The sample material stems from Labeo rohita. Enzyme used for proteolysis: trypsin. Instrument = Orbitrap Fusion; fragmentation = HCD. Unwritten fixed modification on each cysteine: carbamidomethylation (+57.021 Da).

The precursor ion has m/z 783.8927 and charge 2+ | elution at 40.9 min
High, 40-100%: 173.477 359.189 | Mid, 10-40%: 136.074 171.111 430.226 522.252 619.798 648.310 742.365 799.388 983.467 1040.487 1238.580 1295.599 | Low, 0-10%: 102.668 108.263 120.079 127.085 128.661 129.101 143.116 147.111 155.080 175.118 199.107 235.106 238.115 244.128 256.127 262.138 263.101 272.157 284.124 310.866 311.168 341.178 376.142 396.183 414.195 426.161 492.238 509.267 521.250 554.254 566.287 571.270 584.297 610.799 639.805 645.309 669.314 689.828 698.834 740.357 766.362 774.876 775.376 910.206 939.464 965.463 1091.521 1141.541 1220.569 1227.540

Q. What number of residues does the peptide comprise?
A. 18 residues in total.

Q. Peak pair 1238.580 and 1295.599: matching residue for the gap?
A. Gap 57.019: glycine (G), residue mass 57.021.

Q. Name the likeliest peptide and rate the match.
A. GLTGPTGPSGPSGAPGEK
Est. probability: 0.99

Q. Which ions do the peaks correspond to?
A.
* 147.11 = y1
* 430.23 = y4
* 645.31 = y7
* 742.37 = y8
* 799.39 = y9
* 983.47 = y11
* 492.24 = y11 2+
* 1040.49 = y12
* 1141.54 = y13
* 571.27 = y13 2+
* 1238.58 = y14
* 619.80 = y14 2+
* 1295.60 = y15
* 648.31 = y15 2+
* 698.83 = y16 2+
* 171.11 = b2
* 272.16 = b3
* 584.30 = b7
* 129.10 = y1-H2O
* 965.46 = y11-H2O
* 1220.57 = y14-H2O
* 610.80 = y14-H2O 2+
* 639.81 = y15-NH3 2+
* 689.83 = y16-H2O 2+
* 311.17 = b4-H2O
* 509.27 = b6-H2O
* 566.29 = b7-H2O
* 143.12 = a2
* 774.88 = p-H2O 2+
* 775.38 = p-NH3 2+
* 127.09 = internal GP-CO
* 155.08 = internal GP
* 199.11 = internal PT
* 238.12 = internal TGP-H2O
* 256.13 = internal TGP

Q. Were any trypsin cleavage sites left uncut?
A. It has none.